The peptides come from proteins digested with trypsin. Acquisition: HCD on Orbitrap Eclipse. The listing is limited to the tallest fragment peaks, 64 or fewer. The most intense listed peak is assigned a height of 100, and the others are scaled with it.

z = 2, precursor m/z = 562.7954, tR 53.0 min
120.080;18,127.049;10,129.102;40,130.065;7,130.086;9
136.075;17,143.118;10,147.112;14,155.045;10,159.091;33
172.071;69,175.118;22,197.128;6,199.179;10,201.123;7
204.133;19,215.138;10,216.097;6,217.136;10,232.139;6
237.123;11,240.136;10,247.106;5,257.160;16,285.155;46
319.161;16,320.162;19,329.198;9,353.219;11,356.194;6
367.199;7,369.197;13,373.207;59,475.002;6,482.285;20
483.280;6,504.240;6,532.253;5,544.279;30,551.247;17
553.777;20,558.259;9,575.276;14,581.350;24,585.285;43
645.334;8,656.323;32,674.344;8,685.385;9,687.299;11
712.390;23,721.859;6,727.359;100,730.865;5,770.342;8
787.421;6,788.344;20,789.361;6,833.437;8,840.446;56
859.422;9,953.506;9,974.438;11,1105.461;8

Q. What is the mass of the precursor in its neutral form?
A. 1123.576 Da; that is (m/z − 1.00728) times 2.

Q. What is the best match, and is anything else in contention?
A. GNIIAAPDPEK
Match confidence: probable

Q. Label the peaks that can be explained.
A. y1-H2O at 129.102 | y1-NH3 at 130.086 | y1 at 147.112 | b2-NH3 at 155.045 | b2 at 172.071 | int(AAP) at 240.136 | a3 at 257.160 | b3 at 285.155 | int(IAAP) at 353.219 | y3 at 373.207 | y5 at 585.285 | y6 at 656.323 | y7 at 727.359 | y8 at 840.446

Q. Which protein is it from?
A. alpha-mannosidase (I79_003606, G3H0F1), residues 185 to 195; number of other genes with the same peptide: 1.

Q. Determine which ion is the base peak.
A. The peak at m/z 727.359 is the ion y7, which here means the last 7 residues (AAPDPEK), charge 1+.

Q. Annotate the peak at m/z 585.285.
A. The ion at m/z 585.285 is y5, corresponding to the last 5 residues (PDPEK), charge 1+.

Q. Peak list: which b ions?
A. b2 and b3.